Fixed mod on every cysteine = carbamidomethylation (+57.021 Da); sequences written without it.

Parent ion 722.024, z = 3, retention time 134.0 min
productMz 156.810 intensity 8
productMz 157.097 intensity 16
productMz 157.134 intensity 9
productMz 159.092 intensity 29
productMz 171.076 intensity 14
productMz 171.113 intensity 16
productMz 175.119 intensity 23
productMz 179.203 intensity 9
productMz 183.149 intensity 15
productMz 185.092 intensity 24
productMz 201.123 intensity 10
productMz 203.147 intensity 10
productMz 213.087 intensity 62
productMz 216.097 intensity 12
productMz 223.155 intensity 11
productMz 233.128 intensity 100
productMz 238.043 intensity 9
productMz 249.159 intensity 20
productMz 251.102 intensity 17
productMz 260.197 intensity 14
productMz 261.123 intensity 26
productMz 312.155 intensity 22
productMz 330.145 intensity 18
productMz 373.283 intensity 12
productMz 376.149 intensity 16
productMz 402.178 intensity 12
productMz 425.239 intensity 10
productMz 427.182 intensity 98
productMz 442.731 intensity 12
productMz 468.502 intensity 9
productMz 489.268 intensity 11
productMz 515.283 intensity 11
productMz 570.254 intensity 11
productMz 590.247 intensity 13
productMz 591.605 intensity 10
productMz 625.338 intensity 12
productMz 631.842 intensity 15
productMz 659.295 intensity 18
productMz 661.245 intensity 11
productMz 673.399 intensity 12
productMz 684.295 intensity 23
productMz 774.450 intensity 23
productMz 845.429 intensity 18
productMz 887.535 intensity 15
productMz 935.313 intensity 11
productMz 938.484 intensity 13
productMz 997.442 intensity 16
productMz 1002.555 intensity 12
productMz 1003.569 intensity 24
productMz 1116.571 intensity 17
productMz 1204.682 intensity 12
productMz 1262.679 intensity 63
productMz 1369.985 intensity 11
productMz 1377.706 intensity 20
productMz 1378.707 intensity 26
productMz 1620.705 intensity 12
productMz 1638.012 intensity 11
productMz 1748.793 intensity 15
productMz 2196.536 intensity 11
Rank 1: GASPYPDVDPYDITHYLLK
Est. probability: 0.99
Mods: none
Molecular formula: C101H146N22O31
Calculated mass: 2163.0524 Da
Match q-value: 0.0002
Observed mass: 2163.050 Da
Order not shown by the fragments: G1-S3, P4-V8, P10-Y11, H15-Y16, L18-K19
Ions assigned: {"y2+": 260.197, "y3+": 373.283, "y5+": 673.399, "y6+": 774.450, "y7+": 887.535, "y8+": 1002.555, "y10+": 1262.679, "y10++": 631.842, "y11+": 1377.706, "b3+": 216.097, "y11+ M+1": 1378.707}

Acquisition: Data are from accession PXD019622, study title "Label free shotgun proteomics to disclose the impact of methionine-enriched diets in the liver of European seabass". Taxon: Dicentrarchus labrax. Proteins were cut into peptides with trypsin. Data were collected on Q Exactive.